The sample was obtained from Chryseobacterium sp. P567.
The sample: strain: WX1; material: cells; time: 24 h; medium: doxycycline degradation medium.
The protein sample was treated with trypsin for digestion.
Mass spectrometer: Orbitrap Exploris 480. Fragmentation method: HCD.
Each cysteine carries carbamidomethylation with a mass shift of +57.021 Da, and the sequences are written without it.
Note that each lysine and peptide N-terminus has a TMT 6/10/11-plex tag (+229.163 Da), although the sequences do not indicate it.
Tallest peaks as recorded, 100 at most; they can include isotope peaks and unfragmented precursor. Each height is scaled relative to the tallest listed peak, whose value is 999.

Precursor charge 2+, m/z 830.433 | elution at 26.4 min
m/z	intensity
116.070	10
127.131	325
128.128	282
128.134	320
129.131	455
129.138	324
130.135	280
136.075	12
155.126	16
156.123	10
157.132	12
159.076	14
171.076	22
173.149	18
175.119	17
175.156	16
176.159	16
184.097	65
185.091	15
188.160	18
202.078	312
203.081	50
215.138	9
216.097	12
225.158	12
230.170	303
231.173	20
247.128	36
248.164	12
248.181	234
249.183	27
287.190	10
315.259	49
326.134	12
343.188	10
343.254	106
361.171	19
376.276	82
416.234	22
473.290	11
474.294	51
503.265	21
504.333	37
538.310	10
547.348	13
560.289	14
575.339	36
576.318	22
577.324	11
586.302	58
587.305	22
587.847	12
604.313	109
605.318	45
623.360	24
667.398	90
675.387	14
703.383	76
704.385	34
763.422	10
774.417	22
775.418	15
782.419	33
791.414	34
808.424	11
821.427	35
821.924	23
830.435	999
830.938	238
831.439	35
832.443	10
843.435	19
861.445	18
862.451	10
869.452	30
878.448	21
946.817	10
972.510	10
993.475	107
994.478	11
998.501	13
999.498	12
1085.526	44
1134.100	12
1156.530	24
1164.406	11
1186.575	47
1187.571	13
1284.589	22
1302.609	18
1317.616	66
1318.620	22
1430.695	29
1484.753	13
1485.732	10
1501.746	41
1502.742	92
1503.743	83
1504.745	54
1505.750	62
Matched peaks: 376.276: y1 +K | 504.333: y2 +Q | 667.398: y3 +Y | 782.419: y4 +D | 869.452: y5 +S | 998.501: y6 +E | 1085.526: y7 +S | 1186.575: y8 +T | 1317.616: y9 +M | 343.254: b1 +L | 474.294: b2 +M | 575.339: b3 +T | 791.414: b5 +SE | 878.448: b6 +S | 993.475: b7 +D | 1156.530: b8 +Y | 1284.589: b9 +Q | 315.259: a1 | 547.348: a3 | 763.422: a5 | 821.427: p-H2O^2 | 830.435: p^2 | 136.075: Y immonium | 230.170: intact tag | 127.131: tag reporter | 128.128: tag reporter | 128.134: tag reporter | 129.131: tag reporter | 129.138: tag reporter | 130.135: tag reporter | 231.173: intact tag 13C | 821.924: p-H2O^2 13C | 830.938: p^2 13C | 831.439: p^2 13C2 | 994.478: b7 13C | 999.498: y6 13C | 1187.571: y8 13C | 1318.620: y9 13C
Candidate: LMTSESDYQK, 0.99
Modifications: only the fixed ones
Share of listed intensity explained: 69%
Backbone bonds with an ion: 9 of 9
Order not fixed by the main ion series: none